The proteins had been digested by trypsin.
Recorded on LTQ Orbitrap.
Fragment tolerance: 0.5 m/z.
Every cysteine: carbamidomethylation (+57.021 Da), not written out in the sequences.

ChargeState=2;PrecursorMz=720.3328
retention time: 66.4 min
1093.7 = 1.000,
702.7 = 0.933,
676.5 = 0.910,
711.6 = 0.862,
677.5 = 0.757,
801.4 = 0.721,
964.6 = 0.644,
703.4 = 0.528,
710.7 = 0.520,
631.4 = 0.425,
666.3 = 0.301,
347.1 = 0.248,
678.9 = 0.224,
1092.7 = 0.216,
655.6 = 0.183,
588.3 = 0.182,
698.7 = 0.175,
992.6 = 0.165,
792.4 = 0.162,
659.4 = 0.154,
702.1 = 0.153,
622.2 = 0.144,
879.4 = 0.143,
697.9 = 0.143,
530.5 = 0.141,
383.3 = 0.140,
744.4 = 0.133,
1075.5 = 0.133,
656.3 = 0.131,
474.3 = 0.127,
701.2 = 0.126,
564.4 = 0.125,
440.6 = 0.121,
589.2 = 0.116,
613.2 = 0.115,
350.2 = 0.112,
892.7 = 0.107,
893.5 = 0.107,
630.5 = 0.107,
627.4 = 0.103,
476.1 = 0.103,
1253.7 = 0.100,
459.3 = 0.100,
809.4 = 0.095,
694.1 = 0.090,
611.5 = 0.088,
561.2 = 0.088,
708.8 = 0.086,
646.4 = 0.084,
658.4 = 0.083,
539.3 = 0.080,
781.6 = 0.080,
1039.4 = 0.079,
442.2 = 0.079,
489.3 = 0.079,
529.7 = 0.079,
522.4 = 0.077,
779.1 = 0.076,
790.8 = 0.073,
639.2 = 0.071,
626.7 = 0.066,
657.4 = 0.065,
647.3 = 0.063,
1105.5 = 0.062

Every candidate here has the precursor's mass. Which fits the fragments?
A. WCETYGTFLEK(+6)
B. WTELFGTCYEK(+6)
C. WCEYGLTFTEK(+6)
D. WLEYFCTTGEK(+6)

C, peptide WCEYGLTFTEK(+6). The number of matched b and y ions is 6 for A, 4 for B, 13 for C and 4 for D.

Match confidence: 0.99
Annotation: b2 (347.1) | y3 (383.3) | b3 (476.1) | y4 (530.5) | y10^2 (627.4) | y5 (631.4) | b4 (639.2) | precursor-H2O^2 (711.6) | y6 (744.4) | y7 (801.4) | b6 (809.4) | y8 (964.6) | b8-H2O (1039.4) | y9 (1093.7) | y10 (1253.7)